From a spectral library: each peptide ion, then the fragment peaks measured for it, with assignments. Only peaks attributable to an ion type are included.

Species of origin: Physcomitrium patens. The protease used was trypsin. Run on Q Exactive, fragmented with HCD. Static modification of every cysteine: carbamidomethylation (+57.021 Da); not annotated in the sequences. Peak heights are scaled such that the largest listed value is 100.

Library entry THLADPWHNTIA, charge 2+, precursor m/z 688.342
110.072 28 imm(H)
211.119 11 a2
215.139 8 int TI
216.098 9 int NT
239.114 100 b2
252.108 10 int HN
352.197 32 b3
423.231 7 b4
536.752 20 b9(2+)
538.262 23 b5
555.283 10 y5
578.270 14 b10-18(2+)
636.287 7 int PWHNT
838.425 17 y7
935.440 9 y8-18
Posterior probability: 0.98

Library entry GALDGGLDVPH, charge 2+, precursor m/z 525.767
101.071 17 a2
110.071 12 imm(H)
129.066 16 b2
156.077 27 y1
230.078 6 int DGG
235.119 33 y2-18
242.148 14 b3
253.130 100 y2
312.157 8 int DVP
467.223 16 y4
694.346 17 y7
809.387 13 y8
Posterior probability: 0.99

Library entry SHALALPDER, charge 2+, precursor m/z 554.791
110.072 26 imm(H)
175.121 67 y1
225.099 100 b2
296.135 48 b3
304.161 66 y2
700.352 19 y6
813.449 25 y7
884.482 56 y8
Posterior probability: 0.99

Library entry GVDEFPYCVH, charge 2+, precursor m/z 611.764
110.071 16 imm(H)
120.081 28 imm(F)
129.102 100 a2
136.075 14 imm(Y)
156.076 30 y1
157.097 44 b2
217.082 18 int DE-28
245.076 58 int DE
255.148 13 y2
261.123 13 int PY
272.123 36 b3
338.146 13 y5(2+)
392.145 13 int DEF
415.175 17 y3
421.153 32 int PYC
520.223 25 int PYCV
578.235 15 y4
675.293 58 y5
822.364 17 y6
Posterior probability: 0.99